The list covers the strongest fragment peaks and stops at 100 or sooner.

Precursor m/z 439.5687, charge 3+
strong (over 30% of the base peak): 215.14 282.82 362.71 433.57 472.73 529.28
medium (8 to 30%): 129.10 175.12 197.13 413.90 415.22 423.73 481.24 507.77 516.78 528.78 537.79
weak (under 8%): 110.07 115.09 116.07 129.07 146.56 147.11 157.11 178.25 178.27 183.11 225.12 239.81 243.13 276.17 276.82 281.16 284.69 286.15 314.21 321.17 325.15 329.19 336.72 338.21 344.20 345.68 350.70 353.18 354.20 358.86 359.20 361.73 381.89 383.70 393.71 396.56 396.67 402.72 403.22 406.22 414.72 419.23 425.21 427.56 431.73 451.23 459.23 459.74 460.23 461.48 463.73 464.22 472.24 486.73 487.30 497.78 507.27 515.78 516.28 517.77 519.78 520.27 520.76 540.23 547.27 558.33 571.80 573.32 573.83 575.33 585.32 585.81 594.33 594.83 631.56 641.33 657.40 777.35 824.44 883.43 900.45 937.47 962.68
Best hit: EIIDERTRER, firm
Mods: none
Theoretical neutral mass: 1315.6844 Da
From protein: DNA (cytosine-5)-methyltransferase 3A (DNMT3A, Q9Y6K1)
Neutral mass: 1315.684 Da
Order not fixed by the main ion series: T7-R8
Annotation:
175.12 y1
281.16 y4^2
359.20 y5^2
423.73 y6^2
481.24 y7^2
321.17 y7^3
537.79 y8^2
358.86 y8^3
594.33 y9^2
396.56 y9^3
243.13 b2
507.27 b8^2
571.80 b9^2
157.11 y1-H2O
286.15 y2-H2O
350.70 y5-NH3^2
414.72 y6-H2O^2
415.22 y6-NH3^2
472.24 y7-H2O^2
472.73 y7-NH3^2
528.78 y8-H2O^2
529.28 y8-NH3^2
585.32 y9-H2O^2
585.81 y9-NH3^2
225.12 b2-H2O
338.21 b3-H2O
215.14 a2
433.57 precursor-H2O^3
594.83 y9^2 13C

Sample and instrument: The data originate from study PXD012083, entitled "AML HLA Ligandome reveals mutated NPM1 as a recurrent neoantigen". Organism(s): Homo sapiens. The sample: clinical group: acute myeloid leukemia; extract: HLA-bound peptides (immunoprecipitation). These peptides were analyzed without prior protease digestion. The spectra were recorded with HCD fragmentation.